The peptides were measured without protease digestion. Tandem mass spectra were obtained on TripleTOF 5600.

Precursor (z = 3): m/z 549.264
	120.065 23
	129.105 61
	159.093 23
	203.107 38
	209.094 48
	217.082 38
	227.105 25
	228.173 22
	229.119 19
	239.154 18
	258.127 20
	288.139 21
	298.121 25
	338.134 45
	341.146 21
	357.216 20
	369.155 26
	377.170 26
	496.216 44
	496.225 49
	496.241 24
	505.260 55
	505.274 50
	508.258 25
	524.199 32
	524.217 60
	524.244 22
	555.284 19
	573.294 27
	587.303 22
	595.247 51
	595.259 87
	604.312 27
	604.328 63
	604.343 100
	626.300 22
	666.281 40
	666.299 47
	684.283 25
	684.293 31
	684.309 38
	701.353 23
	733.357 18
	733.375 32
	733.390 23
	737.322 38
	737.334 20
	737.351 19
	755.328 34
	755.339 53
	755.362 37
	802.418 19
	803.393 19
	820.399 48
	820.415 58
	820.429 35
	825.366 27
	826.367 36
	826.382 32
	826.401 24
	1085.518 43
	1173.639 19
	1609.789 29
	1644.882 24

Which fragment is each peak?
ion	m/z
y1	120.065
imm W	159.093
b2-H2O	209.094
b2	227.105
b3-H2O	338.134
y3	377.170
y4	505.260
y10-H2O 2+	508.258
b4-H2O	524.217
y5-NH3	587.303
b5-H2O	595.247
y5	604.328
b12-H2O 2+	626.300
b6-H2O	666.281
b6	684.293
y6	733.375
b7-H2O	737.322
b7	755.339
y7-NH3	803.393
y7	820.399
b8	826.367

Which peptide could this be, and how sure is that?
EPEWAAAASEVKEQT - high, 99%

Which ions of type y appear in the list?
y1, y3, y4, y5, y6 and y7.

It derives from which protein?
Protein disulfide-isomerase A6 (PDIA6, Q15084), residues 197 to 211.

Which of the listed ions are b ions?
b2, b6, b7 and b8.

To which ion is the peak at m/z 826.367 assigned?
The signal at m/z 826.367 corresponds to b8, namely the first 8 residues (EPEWAAAA), charge 1+.